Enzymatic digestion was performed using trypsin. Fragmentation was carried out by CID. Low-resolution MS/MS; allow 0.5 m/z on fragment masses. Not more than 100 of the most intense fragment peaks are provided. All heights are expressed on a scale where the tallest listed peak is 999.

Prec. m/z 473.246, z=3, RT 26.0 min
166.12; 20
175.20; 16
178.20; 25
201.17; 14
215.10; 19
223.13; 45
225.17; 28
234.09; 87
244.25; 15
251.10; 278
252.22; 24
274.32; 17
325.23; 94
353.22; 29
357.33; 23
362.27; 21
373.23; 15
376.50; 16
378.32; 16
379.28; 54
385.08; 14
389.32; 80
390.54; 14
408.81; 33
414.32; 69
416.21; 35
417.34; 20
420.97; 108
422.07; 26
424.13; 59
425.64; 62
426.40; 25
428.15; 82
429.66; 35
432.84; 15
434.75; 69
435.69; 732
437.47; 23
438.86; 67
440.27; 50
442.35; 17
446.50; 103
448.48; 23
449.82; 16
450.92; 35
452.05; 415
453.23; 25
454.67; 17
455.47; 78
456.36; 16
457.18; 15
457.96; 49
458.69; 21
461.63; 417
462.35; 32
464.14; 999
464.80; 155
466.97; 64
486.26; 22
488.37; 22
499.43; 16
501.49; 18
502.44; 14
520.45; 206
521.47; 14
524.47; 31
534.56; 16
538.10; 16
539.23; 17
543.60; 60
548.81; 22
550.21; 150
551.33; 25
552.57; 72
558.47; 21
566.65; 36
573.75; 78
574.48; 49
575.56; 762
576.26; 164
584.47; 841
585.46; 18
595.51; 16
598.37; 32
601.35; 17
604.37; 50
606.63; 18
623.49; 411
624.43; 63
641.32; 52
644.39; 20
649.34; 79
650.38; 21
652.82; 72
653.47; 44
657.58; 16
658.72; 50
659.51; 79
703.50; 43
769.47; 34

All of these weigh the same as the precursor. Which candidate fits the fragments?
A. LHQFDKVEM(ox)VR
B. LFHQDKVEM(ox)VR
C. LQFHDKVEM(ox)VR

Option A. Matched b and y fragment ions: 18 for A, 14 for B and 14 for C.

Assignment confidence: near certain, 99%
Identified fragments:
420.97 → y3
550.21 → y4
649.34 → y5
325.23 → y5++
389.32 → y6++
446.50 → y7++
520.45 → y8++
584.47 → y9++
435.69 → y10+++
251.10 → b2
379.28 → b3
641.32 → b5
769.47 → b6
223.13 → a2
422.07 → y3 isotope
551.33 → y4 isotope
650.38 → y5 isotope